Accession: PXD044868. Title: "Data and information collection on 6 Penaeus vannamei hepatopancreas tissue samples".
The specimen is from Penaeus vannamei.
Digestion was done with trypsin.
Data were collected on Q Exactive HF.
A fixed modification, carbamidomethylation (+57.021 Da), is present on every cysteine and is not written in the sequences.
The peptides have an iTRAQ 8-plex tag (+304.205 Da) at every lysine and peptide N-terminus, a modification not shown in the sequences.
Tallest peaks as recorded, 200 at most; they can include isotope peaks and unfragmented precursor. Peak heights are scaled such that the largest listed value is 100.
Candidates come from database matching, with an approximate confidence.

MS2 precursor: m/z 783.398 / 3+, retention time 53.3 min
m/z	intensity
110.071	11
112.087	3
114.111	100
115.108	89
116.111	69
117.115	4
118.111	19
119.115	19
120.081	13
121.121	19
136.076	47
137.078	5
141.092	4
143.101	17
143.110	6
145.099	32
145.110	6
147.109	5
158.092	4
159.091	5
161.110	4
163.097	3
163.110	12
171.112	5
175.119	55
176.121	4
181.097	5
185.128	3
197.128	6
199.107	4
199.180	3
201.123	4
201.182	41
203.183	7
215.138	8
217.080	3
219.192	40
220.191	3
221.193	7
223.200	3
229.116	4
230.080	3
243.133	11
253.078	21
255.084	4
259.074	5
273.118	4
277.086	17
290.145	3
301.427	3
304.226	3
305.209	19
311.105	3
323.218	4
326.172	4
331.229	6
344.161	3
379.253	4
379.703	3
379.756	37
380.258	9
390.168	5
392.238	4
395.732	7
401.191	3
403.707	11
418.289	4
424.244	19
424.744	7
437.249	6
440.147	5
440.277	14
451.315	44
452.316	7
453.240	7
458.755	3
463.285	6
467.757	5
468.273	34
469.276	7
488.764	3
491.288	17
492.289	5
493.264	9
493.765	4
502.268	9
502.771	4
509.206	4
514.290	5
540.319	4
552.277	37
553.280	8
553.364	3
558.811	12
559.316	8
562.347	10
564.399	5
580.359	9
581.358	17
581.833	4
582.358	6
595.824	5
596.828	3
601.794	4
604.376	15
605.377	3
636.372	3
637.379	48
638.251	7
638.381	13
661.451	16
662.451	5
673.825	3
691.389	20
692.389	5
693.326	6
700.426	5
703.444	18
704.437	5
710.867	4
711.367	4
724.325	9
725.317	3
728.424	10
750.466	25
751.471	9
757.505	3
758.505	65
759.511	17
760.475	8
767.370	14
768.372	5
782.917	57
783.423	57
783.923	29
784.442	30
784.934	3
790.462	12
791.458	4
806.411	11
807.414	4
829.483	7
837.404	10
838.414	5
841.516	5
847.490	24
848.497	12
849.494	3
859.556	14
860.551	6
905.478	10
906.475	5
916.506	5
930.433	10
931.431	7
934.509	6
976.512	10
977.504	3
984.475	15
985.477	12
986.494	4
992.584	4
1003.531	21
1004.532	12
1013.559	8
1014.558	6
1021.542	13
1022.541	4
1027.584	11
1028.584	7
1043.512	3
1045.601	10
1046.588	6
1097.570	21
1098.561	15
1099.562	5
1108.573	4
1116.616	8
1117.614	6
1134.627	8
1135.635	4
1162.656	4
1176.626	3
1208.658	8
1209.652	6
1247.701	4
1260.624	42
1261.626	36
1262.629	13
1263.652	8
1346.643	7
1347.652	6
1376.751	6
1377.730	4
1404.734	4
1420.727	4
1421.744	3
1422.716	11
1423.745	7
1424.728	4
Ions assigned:
175.119  y1 +R
437.249  y3 +YV
552.277  y4 +D
767.370  y7 +GAS
930.433  y8 +Y
1043.512  y9 +L
693.326  b3 +NCN
806.411  b4 +L
905.478  b5 +V
976.512  b6 +A
158.092  y1-NH3
112.087  imm. R-NH3
136.076  imm. Y
114.111  tag reporter
115.108  tag reporter
116.111  tag reporter
117.115  tag reporter
118.111  tag reporter
119.115  tag reporter
121.121  tag reporter
137.078  imm. Y iso1
176.121  y1 iso1
553.280  y4 iso1
768.372  y7 iso1
807.414  b4 iso1
906.475  b5 iso1
931.431  y8 iso1
Hits:
  NCNLVALTDLYGASDYVR - 99%
Mods: only the fixed ones; Calculated monoisotopic mass: 2347.1785 Da; Explained intensity: 25%; Bonds covered: 10 of 17; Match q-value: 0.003; Neutral mass: 2347.172 Da; Order taken from the database: N1-N3, L7-D9, G12-S14, Y16-V17
Likely interfering peptide: WLVGSPTYM(ox)EILGEK, 3+, precursor 783.10. Ions: y1 451.315, y2 580.359, b2 604.376, y3 637.379, b3 703.444, y4 750.466, b5 847.490, y6 992.584, b7 1045.601, b8 1208.658